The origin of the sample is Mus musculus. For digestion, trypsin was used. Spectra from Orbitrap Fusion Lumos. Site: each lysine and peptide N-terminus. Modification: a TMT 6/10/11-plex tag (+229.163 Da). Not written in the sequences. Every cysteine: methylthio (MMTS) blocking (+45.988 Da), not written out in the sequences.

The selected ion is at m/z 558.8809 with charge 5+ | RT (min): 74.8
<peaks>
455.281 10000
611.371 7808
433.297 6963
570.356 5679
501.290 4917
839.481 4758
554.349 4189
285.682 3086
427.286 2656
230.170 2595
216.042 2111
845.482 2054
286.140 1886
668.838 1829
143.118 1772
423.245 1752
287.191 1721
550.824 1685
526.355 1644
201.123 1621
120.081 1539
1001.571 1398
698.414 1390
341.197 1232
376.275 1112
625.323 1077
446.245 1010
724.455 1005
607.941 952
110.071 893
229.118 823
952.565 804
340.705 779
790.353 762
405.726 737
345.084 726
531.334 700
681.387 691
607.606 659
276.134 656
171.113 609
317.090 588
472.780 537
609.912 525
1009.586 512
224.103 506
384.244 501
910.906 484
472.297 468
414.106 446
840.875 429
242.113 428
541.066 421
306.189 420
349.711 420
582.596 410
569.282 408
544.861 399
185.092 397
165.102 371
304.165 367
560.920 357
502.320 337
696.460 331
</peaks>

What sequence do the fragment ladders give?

The precursor appears at m/z 558.8809 with charge 5+; its neutral mass is 2789.368 Da.

y series (read from the C-terminus; start 19.018, water plus a proton):
y1 376.275: +357.257 = K(+229.16)
y2 433.297: +57.022 = G
y3 570.356: +137.059 = H
y4 698.414: +128.058 = Q
y5 845.482: +147.068 = F
y 1001.571: +156.089 = a gap consistent with R, or G + V
From: last y ion; to: whole peptide (MH+); difference: 1788.80 = a gap, not read here

Reading from the N-terminal end, the b series starts at a proton (1.007):
b1 287.191: +286.184 = G with the terminal +229.16
b2 384.244: +97.053 = P
b3 455.281: +71.037 = A
b4 554.349: +99.068 = V
b5 611.371: +57.022 = G
b6 724.455: +113.084 = L/I
b7 839.481: +115.026 = D
b8 952.565: +113.084 = L/I
b9 1009.586: +57.021 = G

Across the two ladders, b 1009.586 to the complement of y 1001.571: 780.23 = a gap, not read here

Sequence with mass gaps: GPAVGLDLG(780.23 Da)(156.089 Da)FQHGK. Each L may be isoleucine.

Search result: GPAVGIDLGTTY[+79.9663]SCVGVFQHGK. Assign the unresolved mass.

- TTY[+79.9663]SC[+45.9877]V: calculated 780.222, observed 780.23
- GV: calculated 156.090, observed 156.089
The peptide's calculated mass is 2789.369 Da.

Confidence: fairly high, 85%
Next best: GPAVGIDLGTT[+79.9663]YSCVGVFQHGK [very low, 5%]
Assignments for the first candidate: 110.07 -> Imm-H; 120.08 -> Imm-F; 143.12 -> int. AV-CO; 171.11 -> int. AV; 201.12 -> int. ID-CO; 216.04 -> Imm-Y(ph); 229.12 -> int. ID; 230.17 -> intact tag; 276.13 -> int. FQ; 285.68 -> y3(2+); 286.14 -> int. GID; 287.19 -> b1; 304.17 -> int. GVF; 317.09 -> int. TY[+79.9663]-CO; 341.20 -> y4-NH3(2+); 345.08 -> int. TY[+79.9663]; 349.71 -> y4(2+); 376.28 -> y1; 384.24 -> b2; 423.25 -> y5(2+); 427.29 -> a3; 433.30 -> y2; 455.28 -> b3; 472.78 -> y6(2+); 501.29 -> y7(2+); 526.36 -> a4; 550.82 -> y8(2+); 554.35 -> b4; 560.92 -> y12(3+); 570.36 -> y3; 611.37 -> b5; 625.32 -> y9(2+); 668.84 -> y10(2+); 681.39 -> y4-NH3; 696.46 -> a6; 698.41 -> y4; 724.46 -> b6; 790.35 -> y11(2+); 839.48 -> b7; 840.88 -> y12(2+); 845.48 -> y5; 910.91 -> y14-H2O(2+); 952.57 -> b8; 1001.57 -> y7; 1009.59 -> b9